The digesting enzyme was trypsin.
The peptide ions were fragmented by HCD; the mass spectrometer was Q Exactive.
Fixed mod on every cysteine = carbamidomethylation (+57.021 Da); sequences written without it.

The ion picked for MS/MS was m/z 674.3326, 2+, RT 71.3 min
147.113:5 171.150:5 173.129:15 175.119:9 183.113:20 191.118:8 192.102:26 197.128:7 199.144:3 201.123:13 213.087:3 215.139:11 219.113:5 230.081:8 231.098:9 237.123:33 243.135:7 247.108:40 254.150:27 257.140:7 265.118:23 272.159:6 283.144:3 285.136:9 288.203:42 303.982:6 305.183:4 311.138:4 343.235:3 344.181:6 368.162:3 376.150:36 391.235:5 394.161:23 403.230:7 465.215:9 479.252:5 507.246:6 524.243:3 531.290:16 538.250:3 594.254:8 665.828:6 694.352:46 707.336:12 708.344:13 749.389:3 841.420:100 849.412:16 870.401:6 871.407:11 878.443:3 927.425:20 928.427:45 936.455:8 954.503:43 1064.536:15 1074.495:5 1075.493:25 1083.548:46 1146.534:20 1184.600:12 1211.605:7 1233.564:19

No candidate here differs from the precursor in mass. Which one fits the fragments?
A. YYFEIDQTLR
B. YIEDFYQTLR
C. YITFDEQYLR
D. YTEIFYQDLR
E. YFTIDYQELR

The answer is YTEIFYQDLR, option D. Matches (b and y ions) = 3 for A, 3 for B, 3 for C, 12 for D and 4 for E.

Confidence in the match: secure
Assigned peaks:
175.119	y(1)
213.087	TE-H2O internal
215.139	EI-CO internal
231.098	TE internal
237.123	a(2)
243.135	EI internal
247.108	b(2)-H2O
265.118	b(2)
283.144	FY-CO internal
288.203	y(2)
311.138	FY internal
344.181	TEI internal
376.150	b(3)-H2O
394.161	b(3)
403.230	y(3)
479.252	a(4)
507.246	b(4)
531.290	y(4)
694.352	y(5)
841.420	y(6)
927.425	b(7)-H2O
954.503	y(7)
1083.548	y(8)
1184.600	y(9)
Looks chimeric with: ISAFGYLECSAK [z=2] - y(1) 147.113, b(2) 201.123, b(3) 272.159, y(3) 305.183, y(4) 465.215, y(5) 594.254, y(6) 707.336, y(7) 870.401, y(9) 1074.495